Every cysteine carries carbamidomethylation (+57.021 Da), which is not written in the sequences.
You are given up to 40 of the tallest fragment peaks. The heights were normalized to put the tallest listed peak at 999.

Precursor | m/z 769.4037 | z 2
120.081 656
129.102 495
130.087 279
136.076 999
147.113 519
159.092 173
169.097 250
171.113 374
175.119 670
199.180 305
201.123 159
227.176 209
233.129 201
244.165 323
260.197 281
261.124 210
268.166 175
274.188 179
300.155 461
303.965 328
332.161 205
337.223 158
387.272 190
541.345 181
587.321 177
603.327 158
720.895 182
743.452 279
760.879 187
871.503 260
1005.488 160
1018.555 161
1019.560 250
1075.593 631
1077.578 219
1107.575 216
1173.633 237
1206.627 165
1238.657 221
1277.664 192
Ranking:
- YPAVDYNLVQDLK (highly likely, 90%)
Formula: C71H108N16O22
Matched intensity: 35%
Source protein: Delta-like protein 1 (DLL1, O00548)
Measured neutral mass: 1536.793 Da
Stretches of unproven order: Y1-P2, D5-D11
Fragment ions: 136.076 -> Y immonium, 147.113 -> y1+, 129.102 -> y1-H2O+, 260.197 -> y2+, 130.087 -> y1-NH3+, 1107.575 -> y9+, 261.124 -> b2+, 332.161 -> b3+, 233.129 -> a2+, 1277.664 -> y11+, 760.879 -> p-NH3++, 268.166 -> int. PAV, 1206.627 -> y10+

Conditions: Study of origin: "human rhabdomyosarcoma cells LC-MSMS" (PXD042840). The sample material stems from Homo sapiens. Recorded for this sample: strain: RD cell line; EV-A71 strain H; material: cells; medium: DMEM with 2% FBS; treatment: EV-A71 infection + Pien Tze Huang; dose: 20 µg/mL Pien Tze Huang; MOI 0.01; time: 24 h. Protease for the digest: trypsin. The spectra come from Q Exactive HF, and fragmentation was by HCD.